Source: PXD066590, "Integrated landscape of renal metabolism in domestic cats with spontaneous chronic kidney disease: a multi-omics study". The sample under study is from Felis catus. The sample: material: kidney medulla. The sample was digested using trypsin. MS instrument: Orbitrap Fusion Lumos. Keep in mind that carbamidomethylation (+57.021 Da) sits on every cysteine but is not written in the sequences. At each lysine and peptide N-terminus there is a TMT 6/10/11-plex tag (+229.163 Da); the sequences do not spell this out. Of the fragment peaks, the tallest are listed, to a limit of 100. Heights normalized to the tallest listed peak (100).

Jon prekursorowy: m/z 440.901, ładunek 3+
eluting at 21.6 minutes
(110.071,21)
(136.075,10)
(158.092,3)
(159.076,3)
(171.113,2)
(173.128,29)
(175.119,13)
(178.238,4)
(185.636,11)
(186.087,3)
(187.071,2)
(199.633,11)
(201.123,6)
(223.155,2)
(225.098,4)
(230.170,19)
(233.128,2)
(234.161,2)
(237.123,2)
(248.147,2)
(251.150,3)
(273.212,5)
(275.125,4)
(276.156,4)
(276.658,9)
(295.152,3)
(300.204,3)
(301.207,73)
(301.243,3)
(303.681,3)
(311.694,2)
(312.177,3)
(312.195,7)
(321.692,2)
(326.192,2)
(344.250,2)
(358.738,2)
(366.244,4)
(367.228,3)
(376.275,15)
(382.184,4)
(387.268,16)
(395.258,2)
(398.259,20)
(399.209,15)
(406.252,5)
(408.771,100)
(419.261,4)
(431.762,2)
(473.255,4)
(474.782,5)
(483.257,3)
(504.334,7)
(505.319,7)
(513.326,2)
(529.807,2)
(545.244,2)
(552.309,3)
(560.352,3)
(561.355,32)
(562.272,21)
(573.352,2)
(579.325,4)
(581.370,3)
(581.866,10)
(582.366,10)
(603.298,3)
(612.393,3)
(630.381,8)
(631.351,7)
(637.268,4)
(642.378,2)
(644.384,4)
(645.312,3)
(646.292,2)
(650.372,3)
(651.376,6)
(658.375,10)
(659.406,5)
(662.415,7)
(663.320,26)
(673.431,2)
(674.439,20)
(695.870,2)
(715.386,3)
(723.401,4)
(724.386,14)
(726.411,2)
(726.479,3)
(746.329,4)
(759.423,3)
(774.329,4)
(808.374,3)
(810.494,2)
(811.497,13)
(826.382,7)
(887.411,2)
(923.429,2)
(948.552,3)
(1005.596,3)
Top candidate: APPYTYSHR
Probability: 0.99
Modifications: only the fixed ones
Share of listed intensity explained: 36%
Bond coverage: 8 of 8
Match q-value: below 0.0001
Protein match: Protein FAM162A (FAM162A, A0ABI7YZA8)
Order not fixed by the main ion series: none
Ions assigned:
y1: 175.119
y2: 312.177
y3: 399.209
y4: 562.272
y5: 663.320
y6: 826.382
y7: 923.429
b1: 301.207
b2: 398.259
b4: 658.375
b5: 759.423
y1-NH3: 158.092
y2-NH3: 295.152
y3-NH3: 382.184
y4-NH3: 545.244
y5-H2O: 645.312
y5-NH3: 646.292
y6-H2O: 808.374
a1: 273.212
a4: 630.381
immonium H: 110.071
immonium Y: 136.075
intact tag: 230.170